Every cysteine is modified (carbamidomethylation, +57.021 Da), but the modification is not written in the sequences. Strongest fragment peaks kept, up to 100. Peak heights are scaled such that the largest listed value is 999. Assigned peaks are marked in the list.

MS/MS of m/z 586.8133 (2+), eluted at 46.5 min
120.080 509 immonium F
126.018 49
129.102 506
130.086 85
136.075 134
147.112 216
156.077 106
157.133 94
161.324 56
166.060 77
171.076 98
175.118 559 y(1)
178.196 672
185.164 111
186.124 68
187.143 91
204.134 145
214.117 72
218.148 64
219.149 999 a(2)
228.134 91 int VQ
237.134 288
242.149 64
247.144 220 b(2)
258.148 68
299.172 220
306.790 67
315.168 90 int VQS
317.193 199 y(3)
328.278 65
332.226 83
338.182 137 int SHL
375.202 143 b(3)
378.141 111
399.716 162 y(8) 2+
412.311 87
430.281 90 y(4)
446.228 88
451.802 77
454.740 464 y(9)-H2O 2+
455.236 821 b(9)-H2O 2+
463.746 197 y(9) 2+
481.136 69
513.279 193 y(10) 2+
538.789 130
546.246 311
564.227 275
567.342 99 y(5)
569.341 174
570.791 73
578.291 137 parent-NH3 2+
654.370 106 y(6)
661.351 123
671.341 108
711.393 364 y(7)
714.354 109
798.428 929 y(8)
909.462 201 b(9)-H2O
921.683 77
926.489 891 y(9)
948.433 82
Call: FVQSGSHLAAR
Probability: 99%
Modifications: none | Formula: C51H81N17O15 | Precursor error: +1.9 ppm | Matched intensity: 58% | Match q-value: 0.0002 | Source protein: Catalase (CAT, P04040) | Protein positions: 512-522 | Protein's organism: Homo sapiens | Peptide ends: one end was not made by the enzyme | Order taken from the database: none

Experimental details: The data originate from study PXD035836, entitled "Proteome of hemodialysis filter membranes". The sample material stems from Homo sapiens. Conditions of this sample: material: hemodialysis membrane eluate; clinical group: end stage renal disease; treatment: hemodialysis; extract: chaotropic buffer elution; method: Orbitrap Fusion Lumos. Protein cleavage by trypsin. Fragmentation used: HCD.